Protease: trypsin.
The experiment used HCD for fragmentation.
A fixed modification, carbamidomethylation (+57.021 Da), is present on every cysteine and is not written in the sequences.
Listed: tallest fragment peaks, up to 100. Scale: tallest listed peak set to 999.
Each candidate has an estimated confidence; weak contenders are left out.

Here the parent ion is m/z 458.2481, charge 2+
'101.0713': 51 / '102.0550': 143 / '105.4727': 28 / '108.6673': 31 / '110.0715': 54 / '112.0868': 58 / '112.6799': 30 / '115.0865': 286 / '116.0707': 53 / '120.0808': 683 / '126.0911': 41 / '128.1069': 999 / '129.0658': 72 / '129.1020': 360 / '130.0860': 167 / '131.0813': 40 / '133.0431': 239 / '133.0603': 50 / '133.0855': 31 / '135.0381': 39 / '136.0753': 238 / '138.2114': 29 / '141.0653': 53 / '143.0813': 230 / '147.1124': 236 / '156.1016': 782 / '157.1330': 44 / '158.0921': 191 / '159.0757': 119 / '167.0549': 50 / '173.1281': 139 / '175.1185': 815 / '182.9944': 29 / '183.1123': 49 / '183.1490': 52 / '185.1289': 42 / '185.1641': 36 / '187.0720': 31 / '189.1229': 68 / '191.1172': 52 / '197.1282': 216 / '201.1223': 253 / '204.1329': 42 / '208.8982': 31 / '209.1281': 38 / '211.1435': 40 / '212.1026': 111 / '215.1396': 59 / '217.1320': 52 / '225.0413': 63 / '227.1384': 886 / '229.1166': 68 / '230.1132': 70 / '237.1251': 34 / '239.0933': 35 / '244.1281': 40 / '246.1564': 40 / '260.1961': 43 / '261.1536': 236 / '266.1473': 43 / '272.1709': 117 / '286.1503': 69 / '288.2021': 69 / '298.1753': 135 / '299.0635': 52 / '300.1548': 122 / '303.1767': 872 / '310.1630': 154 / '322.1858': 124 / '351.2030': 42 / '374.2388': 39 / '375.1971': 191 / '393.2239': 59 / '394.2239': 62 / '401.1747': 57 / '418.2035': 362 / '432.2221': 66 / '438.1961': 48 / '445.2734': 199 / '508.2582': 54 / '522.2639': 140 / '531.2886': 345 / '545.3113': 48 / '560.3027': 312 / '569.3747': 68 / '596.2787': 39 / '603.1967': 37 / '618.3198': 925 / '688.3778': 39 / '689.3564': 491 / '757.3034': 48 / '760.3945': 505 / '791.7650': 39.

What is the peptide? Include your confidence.
(ac)-LAASLDGAR
Match confidence: 99%

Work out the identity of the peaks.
[(101.0713, "internal-GA-CO"), (112.0868, "imm R-NH3"), (115.0865, "internal-AA-CO"), (128.1069, "a1"), (129.0658, "internal-GA"), (131.0813, "internal-AS-CO"), (141.0653, "internal-AS-H2O"), (143.0813, "internal-AA"), (156.1016, "b1"), (158.0921, "y1-NH3"), (159.0757, "internal-AS"), (173.1281, "internal-SL-CO"), (175.1185, "y1"), (183.1123, "internal-SL-H2O"), (201.1223, "internal-SL"), (209.1281, "b2-H2O"), (212.1026, "internal-AAS-H2O"), (227.1384, "b2"), (229.1166, "internal-LD"), (230.1132, "internal-AAS"), (246.1564, "y2"), (266.1473, "y5++"), (286.1503, "y3-NH3"), (298.1753, "b3"), (303.1767, "y3"), (401.1747, "y4-NH3"), (418.2035, "y4"), (531.2886, "y5"), (618.3198, "y6"), (689.3564, "y7"), (760.3945, "y8")]

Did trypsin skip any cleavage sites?
It has none.